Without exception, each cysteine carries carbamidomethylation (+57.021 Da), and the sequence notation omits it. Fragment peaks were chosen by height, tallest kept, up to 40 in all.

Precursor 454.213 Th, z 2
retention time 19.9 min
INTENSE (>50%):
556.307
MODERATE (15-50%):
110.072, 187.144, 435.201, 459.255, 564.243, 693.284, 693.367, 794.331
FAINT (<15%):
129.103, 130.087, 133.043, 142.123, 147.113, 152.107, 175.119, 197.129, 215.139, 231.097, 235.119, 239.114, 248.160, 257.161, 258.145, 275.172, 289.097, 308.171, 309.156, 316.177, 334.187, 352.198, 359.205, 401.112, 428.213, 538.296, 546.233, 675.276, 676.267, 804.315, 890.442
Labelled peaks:
147.113  y1
275.172  y2
435.201  y3
564.243  y4
693.284  y5
794.331  y6
215.139  b2
129.103  y1-18
130.087  y1-17
257.161  y2-18
258.145  y2-17
546.233  y4-18
675.276  y5-18
676.267  y5-17
197.129  b2-18
187.144  a2
133.043  immonium C(cam)
Shortlist:
- LTEECQK [0.99]
Matched intensity: 43%; Bonds covered: 6 of 6; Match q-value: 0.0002; Residues whose order the peaks leave open: none
Another precursor seems to contribute: ITHPPNTK (2+, m/z 454.25): y2 248.160, b3 352.198, y4 459.255, y5 556.307, y6 693.367

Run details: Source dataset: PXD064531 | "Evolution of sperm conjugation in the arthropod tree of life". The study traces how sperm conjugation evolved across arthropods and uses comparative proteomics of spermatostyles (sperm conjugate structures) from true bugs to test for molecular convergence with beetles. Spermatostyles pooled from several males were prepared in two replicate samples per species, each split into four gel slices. Sample conditions: organism: Cuerna striata; material: spermatostyles (pooled from several males); extract: SDS-PAGE gel slice, in-gel tryptic digest; fraction: gel slice 3. enzyme=trypsin. Run on Orbitrap Fusion Lumos.